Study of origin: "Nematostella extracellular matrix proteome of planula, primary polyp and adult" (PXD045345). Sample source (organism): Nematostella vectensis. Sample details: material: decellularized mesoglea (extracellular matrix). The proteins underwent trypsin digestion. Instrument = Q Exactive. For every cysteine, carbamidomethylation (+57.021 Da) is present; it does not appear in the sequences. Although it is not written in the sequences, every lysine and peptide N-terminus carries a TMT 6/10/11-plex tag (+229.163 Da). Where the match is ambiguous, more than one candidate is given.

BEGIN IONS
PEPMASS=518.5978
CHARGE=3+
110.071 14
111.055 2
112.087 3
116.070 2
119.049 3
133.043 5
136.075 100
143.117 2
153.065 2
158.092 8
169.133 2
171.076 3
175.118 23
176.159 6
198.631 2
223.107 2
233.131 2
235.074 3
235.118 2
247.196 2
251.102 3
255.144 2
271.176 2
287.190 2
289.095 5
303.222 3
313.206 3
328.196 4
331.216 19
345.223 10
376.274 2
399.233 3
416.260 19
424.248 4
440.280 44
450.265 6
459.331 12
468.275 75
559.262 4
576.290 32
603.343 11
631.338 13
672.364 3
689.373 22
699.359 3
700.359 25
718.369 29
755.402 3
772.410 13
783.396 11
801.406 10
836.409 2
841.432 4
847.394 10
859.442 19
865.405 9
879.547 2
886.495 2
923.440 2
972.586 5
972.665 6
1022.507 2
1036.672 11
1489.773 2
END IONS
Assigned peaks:
ion	m/z
y1 +R	175.118
y3 +GL	345.223
y4 +A	416.260
y5 +C	576.290
y6 +L	689.373
y7 +M[+15.9949]	836.409
y8 +S	923.440
b1 +T	331.216
b2 +H	468.275
b3 +Y	631.338
b4 +S	718.369
b5 +M[+15.9949]	865.405
y1-NH3	158.092
y2-NH3	271.176
y3-NH3	328.196
y4-NH3	399.233
y5-NH3	559.262
y7-CH4SO	772.410
y8-CH4SO	859.442
y9-CH4SO	1022.507
b2-H2O	450.265
b4-H2O	700.359
b5-CH4SO	801.406
b5-H2O	847.394
a1	303.222
a2	440.280
a3	603.343
int YS-CO	223.107
int SM[+15.9949]	235.074
int YS	251.102
int CAG	289.095
immonium H	110.071
immonium R-NH3	112.087
immonium C(cam)	133.043
immonium Y	136.075
Peptide: THYSM[+15.9949]LCAGLR
Match probability: 99%
Mods: oxidation on M5 | Elemental formula: C63[13C]4H109N18[15N]O19S2 | Monoisotopic mass: 1552.7693 Da | Bond coverage: 9 of 10 | Organism: Nematostella vectensis | Residues the ladder does not order: G9-L10